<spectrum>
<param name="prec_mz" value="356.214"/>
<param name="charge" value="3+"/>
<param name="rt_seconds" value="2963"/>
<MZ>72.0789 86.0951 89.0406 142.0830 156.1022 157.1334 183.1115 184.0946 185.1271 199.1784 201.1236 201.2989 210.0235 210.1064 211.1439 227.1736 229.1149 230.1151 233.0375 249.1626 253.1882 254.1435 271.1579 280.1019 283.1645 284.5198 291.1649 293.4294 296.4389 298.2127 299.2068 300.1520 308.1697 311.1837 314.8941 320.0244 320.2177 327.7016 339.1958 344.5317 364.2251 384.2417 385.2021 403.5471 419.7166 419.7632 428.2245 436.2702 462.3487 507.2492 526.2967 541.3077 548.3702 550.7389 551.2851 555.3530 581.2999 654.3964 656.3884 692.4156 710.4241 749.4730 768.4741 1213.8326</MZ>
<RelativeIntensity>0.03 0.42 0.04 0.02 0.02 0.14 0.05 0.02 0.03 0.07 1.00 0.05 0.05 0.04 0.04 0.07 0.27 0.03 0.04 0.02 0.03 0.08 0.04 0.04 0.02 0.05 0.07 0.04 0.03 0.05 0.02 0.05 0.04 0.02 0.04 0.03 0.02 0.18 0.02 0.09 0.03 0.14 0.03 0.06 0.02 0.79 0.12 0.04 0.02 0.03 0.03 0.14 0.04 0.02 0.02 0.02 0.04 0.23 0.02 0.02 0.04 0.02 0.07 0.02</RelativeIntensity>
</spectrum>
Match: DLAILIHGSK, possible; else DLALIIHGSK, possible
Leucine and isoleucine cannot be told apart here.
Fragment ions (top candidate): 86.0951 -> L/I immonium, 157.1334 -> internal-LA-CO, 185.1271 -> internal-LA, 199.1784 -> internal-IL-CO, 201.1236 -> a(2), 227.1736 -> internal-IL, 229.1149 -> b(2), 271.1579 -> y(5)(2+), 291.1649 -> y(3), 298.2127 -> internal-LAI, 300.1520 -> b(3), 308.1697 -> internal-IHG, 327.7016 -> y(6)(2+), 384.2417 -> y(7)(2+), 419.7632 -> y(8)(2+), 428.2245 -> y(4), 541.3077 -> y(5), 654.3964 -> y(6), 749.4730 -> y(7)-H2O

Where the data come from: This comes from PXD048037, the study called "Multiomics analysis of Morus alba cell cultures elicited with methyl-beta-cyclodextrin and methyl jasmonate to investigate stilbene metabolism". Sample: Morus alba. Recorded for this sample: material: suspension culture cells; extract: total protein, phenol extraction, tryptic digest; treatment: control (unelicited); time: 72 h. Proteins were subjected to digestion with trypsin. The peptide ions were fragmented by CID; the mass spectrometer was 6550 iFunnel Q-TOF LC/MS.